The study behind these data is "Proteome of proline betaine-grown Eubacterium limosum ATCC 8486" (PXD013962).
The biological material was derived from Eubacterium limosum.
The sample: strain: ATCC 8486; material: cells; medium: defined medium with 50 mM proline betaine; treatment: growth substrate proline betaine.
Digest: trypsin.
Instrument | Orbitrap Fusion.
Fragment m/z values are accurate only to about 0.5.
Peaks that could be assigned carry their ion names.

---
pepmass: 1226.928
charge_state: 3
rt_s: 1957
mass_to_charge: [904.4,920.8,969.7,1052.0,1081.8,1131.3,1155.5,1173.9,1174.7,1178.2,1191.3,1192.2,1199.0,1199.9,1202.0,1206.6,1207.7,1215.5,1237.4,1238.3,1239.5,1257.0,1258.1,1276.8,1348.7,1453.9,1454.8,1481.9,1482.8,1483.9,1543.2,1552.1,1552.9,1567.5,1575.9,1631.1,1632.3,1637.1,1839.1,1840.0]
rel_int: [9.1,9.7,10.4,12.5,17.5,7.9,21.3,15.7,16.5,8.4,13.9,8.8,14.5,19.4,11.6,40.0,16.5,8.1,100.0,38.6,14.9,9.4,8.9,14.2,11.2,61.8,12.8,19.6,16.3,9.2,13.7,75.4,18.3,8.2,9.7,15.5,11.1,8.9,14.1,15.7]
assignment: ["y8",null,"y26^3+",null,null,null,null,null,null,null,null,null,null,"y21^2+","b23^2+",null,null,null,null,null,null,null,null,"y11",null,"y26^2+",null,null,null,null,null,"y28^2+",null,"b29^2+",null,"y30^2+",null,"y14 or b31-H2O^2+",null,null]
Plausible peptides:
* TDAMGTPVPNPISHVAYGYATQMC[+57.0215]VLNEDGTIKK (confidence 0.90)
Calculated monoisotopic mass: 3677.7528 Da; Explained intensity: 30%; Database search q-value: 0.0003; Neutral mass: 3677.762 Da; Stretches of unproven order: T1-M4, G5-T6, P7-V8, P9-S13, H14-M23, C24-L26, N27-D29, G30-K34